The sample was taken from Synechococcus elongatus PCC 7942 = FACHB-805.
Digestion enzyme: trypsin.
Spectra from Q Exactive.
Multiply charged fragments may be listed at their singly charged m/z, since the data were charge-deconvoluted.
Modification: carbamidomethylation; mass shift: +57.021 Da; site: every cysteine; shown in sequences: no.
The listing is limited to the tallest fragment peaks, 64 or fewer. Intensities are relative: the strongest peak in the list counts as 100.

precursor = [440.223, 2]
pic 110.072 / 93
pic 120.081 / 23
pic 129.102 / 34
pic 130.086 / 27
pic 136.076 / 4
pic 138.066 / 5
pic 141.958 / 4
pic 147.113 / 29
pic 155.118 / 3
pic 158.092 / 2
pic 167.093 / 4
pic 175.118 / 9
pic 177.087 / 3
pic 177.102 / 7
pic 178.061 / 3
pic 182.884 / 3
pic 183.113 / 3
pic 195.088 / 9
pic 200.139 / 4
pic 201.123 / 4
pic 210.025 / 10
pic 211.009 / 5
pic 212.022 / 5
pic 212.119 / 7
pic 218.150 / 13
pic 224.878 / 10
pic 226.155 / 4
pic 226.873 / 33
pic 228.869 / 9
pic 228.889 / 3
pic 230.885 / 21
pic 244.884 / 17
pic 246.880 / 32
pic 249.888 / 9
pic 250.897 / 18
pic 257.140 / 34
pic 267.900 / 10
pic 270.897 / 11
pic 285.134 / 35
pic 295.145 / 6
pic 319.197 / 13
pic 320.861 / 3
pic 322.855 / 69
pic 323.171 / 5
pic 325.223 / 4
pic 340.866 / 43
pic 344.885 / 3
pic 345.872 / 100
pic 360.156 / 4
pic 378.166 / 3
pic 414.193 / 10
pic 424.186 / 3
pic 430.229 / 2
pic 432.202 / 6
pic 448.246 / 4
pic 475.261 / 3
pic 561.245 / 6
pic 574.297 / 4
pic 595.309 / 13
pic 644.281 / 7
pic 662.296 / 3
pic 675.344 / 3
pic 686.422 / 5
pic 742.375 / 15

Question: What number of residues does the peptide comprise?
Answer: Number of residues: 7.

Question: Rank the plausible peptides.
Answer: HFFETAK
Match confidence: high, 99%

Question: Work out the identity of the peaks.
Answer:
imm(H) 110.07
imm(F) 120.08
y1-H2O 129.10
y1-NH3 130.09
y1 147.11
y2-H2O 200.14
y2-NH3 201.12
y2 218.15
a2 257.14
b2 285.13
y3 319.20
int(FET-H2O) 360.16
int(FET) 378.17
b3-H2O 414.19
int(FFE) 424.19
y4-H2O 430.23
b3 432.20
b4 561.25
y5 595.31
b5-H2O 644.28
b5 662.30
y6 742.38

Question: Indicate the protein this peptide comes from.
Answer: Uroporphyrinogen decarboxylase (hemE, P16891), residues 338 to 344.